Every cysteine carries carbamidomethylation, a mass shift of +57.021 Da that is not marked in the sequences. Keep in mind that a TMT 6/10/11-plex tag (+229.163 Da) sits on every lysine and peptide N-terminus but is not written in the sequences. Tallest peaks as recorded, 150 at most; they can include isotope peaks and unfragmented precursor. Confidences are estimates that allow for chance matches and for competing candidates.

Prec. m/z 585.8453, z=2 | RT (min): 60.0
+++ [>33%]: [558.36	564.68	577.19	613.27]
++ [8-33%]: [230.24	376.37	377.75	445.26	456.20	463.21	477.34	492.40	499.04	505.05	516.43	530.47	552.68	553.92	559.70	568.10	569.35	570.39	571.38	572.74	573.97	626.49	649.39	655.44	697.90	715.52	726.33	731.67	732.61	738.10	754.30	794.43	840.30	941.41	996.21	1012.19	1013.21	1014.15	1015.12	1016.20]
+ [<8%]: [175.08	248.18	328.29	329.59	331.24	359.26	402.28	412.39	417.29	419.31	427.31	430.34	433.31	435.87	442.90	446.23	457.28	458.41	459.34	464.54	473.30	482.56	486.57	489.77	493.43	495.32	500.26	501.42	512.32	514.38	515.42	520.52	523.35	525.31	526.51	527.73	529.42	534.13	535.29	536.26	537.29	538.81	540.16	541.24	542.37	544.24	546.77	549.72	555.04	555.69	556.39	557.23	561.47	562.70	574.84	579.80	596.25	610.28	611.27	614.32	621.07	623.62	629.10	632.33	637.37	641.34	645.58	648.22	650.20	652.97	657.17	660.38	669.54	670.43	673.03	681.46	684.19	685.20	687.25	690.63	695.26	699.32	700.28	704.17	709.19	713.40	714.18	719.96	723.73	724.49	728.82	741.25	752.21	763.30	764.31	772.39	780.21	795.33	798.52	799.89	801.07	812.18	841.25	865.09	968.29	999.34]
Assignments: {"175.08": "y1 +R", "419.31": "y3 +PF", "516.43": "y4 +P", "613.27": "y5 +P", "726.33": "y6 +L", "840.30": "y7 +N", "331.24": "b1 +T", "445.26": "b2 +N", "558.36": "b3 +L", "655.44": "b4 +P", "427.31": "b2-H2O", "637.37": "b4-H2O", "417.29": "a2", "530.47": "a3", "577.19": "parent-H2O(2+)", "446.23": "b2+i", "614.32": "y5+i", "841.25": "y7+i"}
Proposed peptide: TNLPPPFR [99%]
Elemental formula: C52[13C]4H88N13[15N]O13 | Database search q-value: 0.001 | Source protein: UPF0538 protein C2orf76 (C2orf76, Q3KRA6) | Protein positions: 50-57 | Measured neutral mass: 1169.676 Da

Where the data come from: This sample is of Homo sapiens origin. The sample: run type: fraction series; material: hiPSC-derived pancreatic endocrine cells and adult pancreatic islets (mixed in TMT pool); extract: basic pH reversed-phase peptide fraction. Proteolytic enzyme: trypsin. Spectra were acquired by CID fragmentation; the instrument was Orbitrap Fusion. Fragment tolerance: 0.5 m/z.